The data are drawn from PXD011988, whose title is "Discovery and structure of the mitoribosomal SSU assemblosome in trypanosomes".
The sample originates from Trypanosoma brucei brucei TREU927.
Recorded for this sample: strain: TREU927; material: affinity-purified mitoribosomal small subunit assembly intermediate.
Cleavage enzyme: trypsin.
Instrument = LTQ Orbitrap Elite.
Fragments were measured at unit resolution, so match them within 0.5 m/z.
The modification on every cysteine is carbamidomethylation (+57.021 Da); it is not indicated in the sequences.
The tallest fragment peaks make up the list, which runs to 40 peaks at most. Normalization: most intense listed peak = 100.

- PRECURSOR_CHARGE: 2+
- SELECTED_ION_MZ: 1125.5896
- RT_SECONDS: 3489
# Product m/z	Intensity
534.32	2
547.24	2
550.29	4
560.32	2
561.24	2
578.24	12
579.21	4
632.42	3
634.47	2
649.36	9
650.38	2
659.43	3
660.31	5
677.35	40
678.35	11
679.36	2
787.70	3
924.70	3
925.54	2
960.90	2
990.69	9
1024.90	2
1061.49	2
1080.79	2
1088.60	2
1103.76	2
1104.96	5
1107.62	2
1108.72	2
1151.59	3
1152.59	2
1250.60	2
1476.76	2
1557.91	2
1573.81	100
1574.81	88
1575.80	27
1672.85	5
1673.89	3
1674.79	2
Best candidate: ALQQHVPPEVAQYMLQELR - 90%
Modifications: none
Formula: C100H160N28O29S
Monoisotopic mass: 2249.1627 Da
Error: +0.9 ppm
Share of listed intensity explained: 77%
Backbone bonds with an ion: 3 of 18
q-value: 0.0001
Protein's organism: Trypanosoma brucei
Peaks accounted for: y(9) = 1151.59; y(13) = 1573.81; y(14) = 1672.85; b(5) = 578.24; b(6) = 677.35; b(5)-18 = 560.32; b(6)-18 = 659.43; b(6)-17 = 660.31; a(5) = 550.29; a(6) = 649.36; b(5) iso1 = 579.21; b(6) iso1 = 678.35; y(13) iso1 = 1574.81; y(14) iso1 = 1673.89